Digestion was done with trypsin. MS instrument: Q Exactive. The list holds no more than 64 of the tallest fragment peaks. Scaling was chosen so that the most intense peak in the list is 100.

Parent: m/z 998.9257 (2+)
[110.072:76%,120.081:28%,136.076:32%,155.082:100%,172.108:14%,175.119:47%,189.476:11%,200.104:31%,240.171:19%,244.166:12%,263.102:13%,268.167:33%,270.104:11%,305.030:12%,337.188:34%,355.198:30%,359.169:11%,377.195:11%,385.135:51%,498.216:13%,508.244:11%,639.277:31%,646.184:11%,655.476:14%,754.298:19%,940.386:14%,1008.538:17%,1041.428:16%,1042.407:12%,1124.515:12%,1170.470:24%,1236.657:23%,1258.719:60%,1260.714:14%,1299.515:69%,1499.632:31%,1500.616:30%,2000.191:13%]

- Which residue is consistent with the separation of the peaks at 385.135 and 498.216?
  The separation is 113.081, consistent with leucine or isoleucine (L/I) at residue mass 113.084.

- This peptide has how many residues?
  17 amino acid residues.

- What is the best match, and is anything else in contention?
  - DDPGLSIEETWDMMAMR | 99%

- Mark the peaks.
  1299.515 -> y10, 385.135 -> b4, 175.119 -> y1, 268.167 -> int(PGL), 639.277 -> y5, 1499.632 -> y12, 355.198 -> int(PGLS), 1170.470 -> y9, 754.298 -> y6, 1041.428 -> y8, 940.386 -> y7, 498.216 -> b5, 377.195 -> y3, 508.244 -> y4

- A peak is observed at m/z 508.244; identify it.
  Identity of m/z 508.244: y4 - the last 4 residues (MAMR), charge 1+.

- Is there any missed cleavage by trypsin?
  There are none.

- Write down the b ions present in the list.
  b4 and b5.

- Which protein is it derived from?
  Putative acyl-CoA dehydrogenase YdbM (ydbM, P96608), residues 188 to 204.